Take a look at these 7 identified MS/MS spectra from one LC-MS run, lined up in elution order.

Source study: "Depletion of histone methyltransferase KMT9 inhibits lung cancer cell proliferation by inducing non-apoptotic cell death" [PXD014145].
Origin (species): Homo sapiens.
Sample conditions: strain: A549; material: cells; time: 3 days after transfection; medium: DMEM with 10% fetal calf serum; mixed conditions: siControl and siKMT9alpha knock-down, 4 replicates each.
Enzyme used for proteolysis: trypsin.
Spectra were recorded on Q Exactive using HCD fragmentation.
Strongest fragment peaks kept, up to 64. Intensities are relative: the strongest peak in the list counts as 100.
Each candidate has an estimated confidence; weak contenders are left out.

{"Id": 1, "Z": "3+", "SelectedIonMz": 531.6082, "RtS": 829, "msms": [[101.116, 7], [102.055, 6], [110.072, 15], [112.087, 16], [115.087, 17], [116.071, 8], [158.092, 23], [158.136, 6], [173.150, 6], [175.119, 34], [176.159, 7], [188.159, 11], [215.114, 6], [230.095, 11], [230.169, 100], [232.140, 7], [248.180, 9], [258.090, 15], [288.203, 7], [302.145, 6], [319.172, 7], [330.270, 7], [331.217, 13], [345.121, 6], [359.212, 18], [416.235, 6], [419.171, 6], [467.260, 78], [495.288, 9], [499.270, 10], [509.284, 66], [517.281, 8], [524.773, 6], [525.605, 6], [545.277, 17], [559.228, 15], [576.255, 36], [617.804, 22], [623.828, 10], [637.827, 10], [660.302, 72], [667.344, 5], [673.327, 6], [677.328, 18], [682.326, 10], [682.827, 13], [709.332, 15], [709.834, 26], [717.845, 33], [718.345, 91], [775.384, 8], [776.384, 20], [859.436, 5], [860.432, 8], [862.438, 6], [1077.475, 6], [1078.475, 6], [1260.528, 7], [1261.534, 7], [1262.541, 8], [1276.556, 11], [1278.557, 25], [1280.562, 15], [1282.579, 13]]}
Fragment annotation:
m/z 175.119: y1 +R
m/z 232.140: y2 +G
m/z 319.172: y3 +S
m/z 576.255: y5 +PC[Carbamidomethyl]
m/z 467.260: y6++ +K[TMT6plex]
m/z 524.773: y7++ +D
m/z 617.804: y9++ +GE
m/z 359.212: b1 +[TMT6plex]-E
m/z 416.235: b2 +G
m/z 545.277: b3 +E
m/z 660.302: b4 +D
m/z 509.284: b5++ +K[TMT6plex]
m/z 637.827: b7++ +PC[Carbamidomethyl]
m/z 158.092: y1-NH3
m/z 215.114: y2-NH3
m/z 302.145: y3-NH3
m/z 559.228: y5-NH3
m/z 331.217: a1
m/z 517.281: a3
m/z 525.605: precursor-H2O+++
m/z 230.095: int. PC[Carbamidomethyl]-CO
m/z 258.090: int. PC[Carbamidomethyl]
m/z 345.121: int. PC[Carbamidomethyl]S
m/z 102.055: imm(E)
m/z 112.087: imm(R-NH3)
m/z 230.169: whole tag
Rank 1: [TMT6plex]-EGEDK[TMT6plex]PC[Carbamidomethyl]SGR
Probability: 99%
Precursor mass error: -0.1 ppm; Matched intensity: 55%

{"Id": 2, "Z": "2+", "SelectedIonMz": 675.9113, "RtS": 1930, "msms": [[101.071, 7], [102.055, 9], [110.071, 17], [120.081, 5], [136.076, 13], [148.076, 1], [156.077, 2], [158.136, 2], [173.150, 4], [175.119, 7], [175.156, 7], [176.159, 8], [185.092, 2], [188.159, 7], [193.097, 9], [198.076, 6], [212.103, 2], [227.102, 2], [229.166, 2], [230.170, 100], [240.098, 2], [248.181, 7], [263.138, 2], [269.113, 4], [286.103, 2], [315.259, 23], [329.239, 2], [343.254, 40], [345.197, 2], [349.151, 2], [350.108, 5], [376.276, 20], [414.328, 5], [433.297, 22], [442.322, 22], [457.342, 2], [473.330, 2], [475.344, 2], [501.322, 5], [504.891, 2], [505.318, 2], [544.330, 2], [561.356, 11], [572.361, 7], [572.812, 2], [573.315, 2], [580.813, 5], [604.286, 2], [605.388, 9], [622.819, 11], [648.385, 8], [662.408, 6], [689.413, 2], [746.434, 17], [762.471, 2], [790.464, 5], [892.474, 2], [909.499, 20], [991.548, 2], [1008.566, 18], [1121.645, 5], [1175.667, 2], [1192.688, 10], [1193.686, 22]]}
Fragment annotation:
m/z 376.276: y1 +K[TMT6plex]
m/z 433.297: y2 +G
m/z 561.356: y3 +Q
m/z 689.413: y4 +Q
m/z 746.434: y5 +G
m/z 909.499: y6 +Y
m/z 1008.566: y7 +V
m/z 343.254: b1 +[TMT6plex]-I
m/z 442.322: b2 +V
m/z 605.388: b3 +Y
m/z 662.408: b4 +G
m/z 790.464: b5 +Q
m/z 544.330: y3-NH3
m/z 892.474: y6-NH3
m/z 991.548: y7-NH3
m/z 315.259: a1
m/z 414.328: a2
m/z 762.471: a5
m/z 263.138: int. VY
m/z 349.151: int. YGQ
m/z 101.071: imm(Q)
m/z 136.076: imm(Y)
m/z 230.170: whole tag
Rank 1: [TMT6plex]-IVYGQQGK[TMT6plex]
Probability: 99%
Precursor mass error: +0.6 ppm; Matched intensity: 63%

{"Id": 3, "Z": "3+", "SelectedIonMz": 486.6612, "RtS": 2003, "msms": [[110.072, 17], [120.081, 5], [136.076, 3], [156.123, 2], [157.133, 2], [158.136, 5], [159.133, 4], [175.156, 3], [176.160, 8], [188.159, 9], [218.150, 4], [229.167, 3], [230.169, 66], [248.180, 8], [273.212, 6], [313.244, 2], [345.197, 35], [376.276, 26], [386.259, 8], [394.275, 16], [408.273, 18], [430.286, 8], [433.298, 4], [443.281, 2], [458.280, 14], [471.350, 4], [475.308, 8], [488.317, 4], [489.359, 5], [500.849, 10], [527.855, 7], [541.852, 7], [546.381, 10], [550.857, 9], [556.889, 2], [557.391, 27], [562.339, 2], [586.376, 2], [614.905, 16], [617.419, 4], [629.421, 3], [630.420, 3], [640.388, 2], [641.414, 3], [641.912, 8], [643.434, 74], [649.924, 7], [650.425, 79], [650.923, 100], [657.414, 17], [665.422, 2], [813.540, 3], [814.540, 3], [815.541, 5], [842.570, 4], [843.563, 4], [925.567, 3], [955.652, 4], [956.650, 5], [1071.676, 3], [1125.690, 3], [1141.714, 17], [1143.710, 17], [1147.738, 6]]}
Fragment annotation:
m/z 376.276: y1 +K[TMT6plex]
m/z 489.359: y2 +L
m/z 546.381: y3 +G
m/z 643.434: y4 +P
m/z 500.849: y5++ +K[TMT6plex]
m/z 557.391: y6++ +I
m/z 345.197: b1 +[TMT6plex]-D
m/z 458.280: b2 +I
m/z 815.541: b3 +K[TMT6plex]
m/z 408.273: b3++
m/z 541.852: b6++ +PGL
m/z 471.350: y2-H2O
m/z 430.286: a2
m/z 230.169: whole tag
Rank 1: [TMT6plex]-DIK[TMT6plex]PGLK[TMT6plex]
Probability: 99%
Precursor mass error: +2.2 ppm; Matched intensity: 40%

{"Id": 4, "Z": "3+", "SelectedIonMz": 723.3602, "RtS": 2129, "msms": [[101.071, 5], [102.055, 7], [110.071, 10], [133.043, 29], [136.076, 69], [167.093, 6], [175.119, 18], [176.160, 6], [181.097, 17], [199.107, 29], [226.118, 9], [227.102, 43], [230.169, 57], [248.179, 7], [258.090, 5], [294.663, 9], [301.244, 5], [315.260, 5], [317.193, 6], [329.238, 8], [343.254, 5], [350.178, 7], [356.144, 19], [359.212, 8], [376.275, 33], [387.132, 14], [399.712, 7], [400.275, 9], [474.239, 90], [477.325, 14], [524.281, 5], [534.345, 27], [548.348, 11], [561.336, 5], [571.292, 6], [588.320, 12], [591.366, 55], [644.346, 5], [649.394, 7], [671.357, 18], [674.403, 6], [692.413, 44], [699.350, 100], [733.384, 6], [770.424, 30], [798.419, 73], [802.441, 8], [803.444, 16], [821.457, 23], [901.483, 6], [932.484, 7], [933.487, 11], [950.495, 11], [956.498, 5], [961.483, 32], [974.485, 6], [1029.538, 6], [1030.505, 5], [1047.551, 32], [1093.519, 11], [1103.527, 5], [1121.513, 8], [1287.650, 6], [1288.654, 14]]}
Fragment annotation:
m/z 376.275: y1 +K[TMT6plex]
m/z 477.325: y2 +T
m/z 534.345: y3 +G
m/z 591.366: y4 +G
m/z 692.413: y5 +T
m/z 821.457: y6 +E
m/z 950.495: y7 +E
m/z 1047.551: y8 +P
m/z 524.281: y8++
m/z 359.212: b1 +[TMT6plex]-E
m/z 474.239: b2 +D
m/z 571.292: b3 +P
m/z 699.350: b4 +Q
m/z 798.419: b5 +V
m/z 961.483: b6 +Y
m/z 1121.513: b7 +C[Carbamidomethyl]
m/z 674.403: y5-H2O
m/z 803.444: y6-H2O
m/z 932.484: y7-H2O
m/z 1029.538: y8-H2O
m/z 671.357: a4
m/z 770.424: a5
m/z 933.487: a6
m/z 1093.519: a7
m/z 199.107: int. PE-CO
m/z 226.118: int. PQ
m/z 227.102: int. PE
m/z 258.090: int. C[Carbamidomethyl]P
m/z 356.144: int. PEE
m/z 387.132: int. C[Carbamidomethyl]PE
m/z 101.071: imm(Q)
m/z 102.055: imm(E)
m/z 133.043: imm(C(cam))
m/z 136.076: imm(Y)
m/z 230.169: whole tag
Rank 1: [TMT6plex]-EDPQVYC[Carbamidomethyl]PEETGGTK[TMT6plex]
Probability: 99%
Precursor mass error: +3.6 ppm; Matched intensity: 81%

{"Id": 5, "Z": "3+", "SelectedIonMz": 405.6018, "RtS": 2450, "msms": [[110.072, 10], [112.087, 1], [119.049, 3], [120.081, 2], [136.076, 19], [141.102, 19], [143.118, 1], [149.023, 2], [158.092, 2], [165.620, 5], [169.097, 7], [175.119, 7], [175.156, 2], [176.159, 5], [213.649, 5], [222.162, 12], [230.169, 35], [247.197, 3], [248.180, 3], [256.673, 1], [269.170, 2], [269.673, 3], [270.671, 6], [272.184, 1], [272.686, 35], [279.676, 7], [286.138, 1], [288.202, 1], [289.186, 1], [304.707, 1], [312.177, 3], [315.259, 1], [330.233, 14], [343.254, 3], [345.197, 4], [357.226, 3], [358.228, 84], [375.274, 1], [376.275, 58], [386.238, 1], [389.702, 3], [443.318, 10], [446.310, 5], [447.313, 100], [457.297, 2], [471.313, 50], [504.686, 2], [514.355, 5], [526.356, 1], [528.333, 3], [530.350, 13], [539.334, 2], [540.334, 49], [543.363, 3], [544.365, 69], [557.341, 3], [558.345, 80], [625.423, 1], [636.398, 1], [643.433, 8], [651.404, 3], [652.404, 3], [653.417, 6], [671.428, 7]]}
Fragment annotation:
m/z 376.275: y1 +K[TMT6plex]
m/z 447.313: y2 +A
m/z 544.365: y3 +P
m/z 272.686: y3++
m/z 358.228: b1 +[TMT6plex]-Q
m/z 471.313: b2 +I
m/z 558.345: b3 +S
m/z 671.428: b4 +L
m/z 526.356: y3-H2O
m/z 540.334: b3-H2O
m/z 653.417: b4-H2O
m/z 330.233: a1
m/z 443.318: a2
m/z 530.350: a3
m/z 643.433: a4
m/z 141.102: int. PA-CO
m/z 169.097: int. PA
m/z 230.169: whole tag
Rank 1: [TMT6plex]-QISLPAK[TMT6plex]
Probability: 99%
Precursor mass error: +2.9 ppm; Matched intensity: 80%

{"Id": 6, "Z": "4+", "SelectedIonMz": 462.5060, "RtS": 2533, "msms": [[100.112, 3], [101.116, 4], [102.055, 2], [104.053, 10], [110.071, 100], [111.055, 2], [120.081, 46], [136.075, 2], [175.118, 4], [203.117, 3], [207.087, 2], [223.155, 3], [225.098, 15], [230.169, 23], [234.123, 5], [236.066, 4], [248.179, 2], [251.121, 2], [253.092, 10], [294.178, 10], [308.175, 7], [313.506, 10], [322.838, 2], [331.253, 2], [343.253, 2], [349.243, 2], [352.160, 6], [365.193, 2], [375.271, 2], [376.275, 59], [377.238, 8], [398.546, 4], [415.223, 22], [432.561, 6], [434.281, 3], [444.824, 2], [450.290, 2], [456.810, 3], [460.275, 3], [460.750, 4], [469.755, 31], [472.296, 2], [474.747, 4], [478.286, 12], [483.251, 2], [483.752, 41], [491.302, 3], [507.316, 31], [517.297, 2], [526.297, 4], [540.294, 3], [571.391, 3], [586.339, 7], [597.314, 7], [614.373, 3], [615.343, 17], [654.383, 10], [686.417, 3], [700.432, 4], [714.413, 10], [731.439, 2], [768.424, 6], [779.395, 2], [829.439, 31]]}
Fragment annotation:
m/z 376.275: y1 +K[TMT6plex]
m/z 507.316: y2 +M
m/z 654.383: y3 +F
m/z 768.424: y4 +N
m/z 377.238: b1 +[TMT6plex]-F
m/z 478.286: b2 +T
m/z 615.343: b3 +H
m/z 308.175: b3++
m/z 714.413: b4 +V
m/z 829.439: b5 +D
m/z 415.223: b5++
m/z 483.752: b6++ +H
m/z 322.838: b6+++
m/z 540.294: b7++ +I
m/z 597.314: b8++ +N
m/z 398.546: b8+++
m/z 460.275: b2-H2O
m/z 474.747: b6-H2O++
m/z 349.243: a1
m/z 450.290: a2
m/z 686.417: a4
m/z 225.098: int. DH-CO
m/z 253.092: int. DH
m/z 352.160: int. HVD
m/z 365.193: int. HIN
m/z 104.053: imm(M)
m/z 110.071: imm(H)
m/z 120.081: imm(F)
m/z 230.169: whole tag
Rank 1: [TMT6plex]-FTHVDHINFMK[TMT6plex]
Probability: 99%
Precursor mass error: -0.9 ppm; Matched intensity: 77%

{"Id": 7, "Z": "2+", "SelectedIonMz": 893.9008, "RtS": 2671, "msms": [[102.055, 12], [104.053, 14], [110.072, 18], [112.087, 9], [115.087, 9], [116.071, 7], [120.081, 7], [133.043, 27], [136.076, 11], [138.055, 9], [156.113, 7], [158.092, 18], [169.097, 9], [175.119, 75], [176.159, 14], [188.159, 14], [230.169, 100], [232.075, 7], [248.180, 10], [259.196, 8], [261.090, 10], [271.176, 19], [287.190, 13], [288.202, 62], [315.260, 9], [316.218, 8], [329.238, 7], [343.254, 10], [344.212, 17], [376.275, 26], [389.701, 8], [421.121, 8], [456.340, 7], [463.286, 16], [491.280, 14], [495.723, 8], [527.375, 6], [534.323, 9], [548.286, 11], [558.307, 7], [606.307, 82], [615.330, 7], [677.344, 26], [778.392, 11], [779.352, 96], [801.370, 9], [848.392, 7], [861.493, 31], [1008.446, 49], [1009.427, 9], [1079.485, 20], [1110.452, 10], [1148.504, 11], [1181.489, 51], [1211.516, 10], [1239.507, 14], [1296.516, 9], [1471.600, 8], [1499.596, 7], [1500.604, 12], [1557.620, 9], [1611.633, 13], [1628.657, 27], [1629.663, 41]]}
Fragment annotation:
m/z 175.119: y1 +R
m/z 288.202: y2 +L
m/z 548.286: y4 +ME
m/z 779.352: y6 +AC[Carbamidomethyl]
m/z 1110.452: y9 +TDD
m/z 1181.489: y10 +A
m/z 1296.516: y11 +D
m/z 1500.604: y13 +GF
m/z 287.190: b1 +[TMT6plex]-G
m/z 344.212: b2 +G
m/z 491.280: b3 +F
m/z 606.307: b4 +D
m/z 677.344: b5 +A
m/z 778.392: b6 +T
m/z 1008.446: b8 +DD
m/z 1079.485: b9 +A
m/z 1239.507: b10 +C[Carbamidomethyl]
m/z 1499.596: b12 +ME
m/z 158.092: y1-NH3
m/z 271.176: y2-NH3
m/z 259.196: a1
m/z 316.218: a2
m/z 463.286: a3
m/z 1211.516: a10
m/z 1471.600: a12
m/z 232.075: int. AC[Carbamidomethyl]
m/z 261.090: int. ME
m/z 421.121: int. C[Carbamidomethyl]ME
m/z 102.055: imm(E)
m/z 104.053: imm(M)
m/z 112.087: imm(R-NH3)
m/z 120.081: imm(F)
m/z 133.043: imm(C(cam))
m/z 230.169: whole tag
Rank 1: [TMT6plex]-GGFDATDDAC[Carbamidomethyl]MELR
Probability: 99%
Precursor mass error: +0.3 ppm; Matched intensity: 70%